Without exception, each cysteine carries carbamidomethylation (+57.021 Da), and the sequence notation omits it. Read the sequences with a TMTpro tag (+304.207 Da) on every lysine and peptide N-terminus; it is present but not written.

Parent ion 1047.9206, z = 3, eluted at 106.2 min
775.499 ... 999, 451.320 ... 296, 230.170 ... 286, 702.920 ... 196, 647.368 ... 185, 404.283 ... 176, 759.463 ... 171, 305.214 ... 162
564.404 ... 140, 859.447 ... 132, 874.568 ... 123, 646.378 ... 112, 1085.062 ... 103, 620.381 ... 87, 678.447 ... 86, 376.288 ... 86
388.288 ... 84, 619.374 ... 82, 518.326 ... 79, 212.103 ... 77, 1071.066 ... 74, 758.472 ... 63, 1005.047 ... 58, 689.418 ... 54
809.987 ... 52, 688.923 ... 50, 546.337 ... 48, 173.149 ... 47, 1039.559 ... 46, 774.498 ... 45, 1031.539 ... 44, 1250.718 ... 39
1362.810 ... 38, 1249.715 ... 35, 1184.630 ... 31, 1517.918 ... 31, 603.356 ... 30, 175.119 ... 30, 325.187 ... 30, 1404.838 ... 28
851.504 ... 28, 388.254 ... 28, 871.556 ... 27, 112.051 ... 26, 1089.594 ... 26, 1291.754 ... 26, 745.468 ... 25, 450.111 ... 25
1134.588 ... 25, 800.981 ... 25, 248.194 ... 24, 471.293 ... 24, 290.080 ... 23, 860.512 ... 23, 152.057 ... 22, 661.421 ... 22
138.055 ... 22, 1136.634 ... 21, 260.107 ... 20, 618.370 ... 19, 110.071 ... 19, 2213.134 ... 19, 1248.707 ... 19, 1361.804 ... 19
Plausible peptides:
1) VNEPDKLITTCECVVPNLK, firm
Modified residues: only the fixed ones; Elemental formula: C119[13C]21H236N28[15N]6O41S2; Precursor error: +0.1 ppm; Intensity explained: 73%; Species: Homo sapiens; Observed mass: 3140.740 Da
Annotation: 451.320 y1 +K; 564.404 y2 +L; 678.447 y3 +N; 775.499 y4 +P; 388.254 y4 2+; 874.568 y5 +V; 404.283 b1 +V; 518.326 b2 +N; 647.368 b3 +E; 859.447 b5 +PD; 1291.754 b6 +K; 646.378 b6 2+; 1404.838 b7 +L; 702.920 b7 2+; 1517.918 b8 +I; 759.463 b8 2+; 809.987 b9 2+ +T; 860.512 b10 2+ +T; 1005.047 b12 2+ +CE; 1085.062 b13 2+ +C; 1134.588 b14 2+ +V; 661.421 y3-NH3; 758.472 y4-NH3; 800.981 b9-H2O 2+; 851.504 b10-H2O 2+; 376.288 a1; 619.374 a3; 212.103 internal-PN; 260.107 internal-CV; 290.080 internal-CE; 325.187 internal-PNL; 450.111 internal-CEC; 871.556 internal-PDKLI; 305.214 whole tag

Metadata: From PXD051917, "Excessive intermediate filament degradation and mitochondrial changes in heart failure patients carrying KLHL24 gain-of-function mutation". Biological source: Homo sapiens. The proteins underwent trypsin digestion. Note that the data were acquired on Orbitrap Exploris 480 with HCD fragmentation.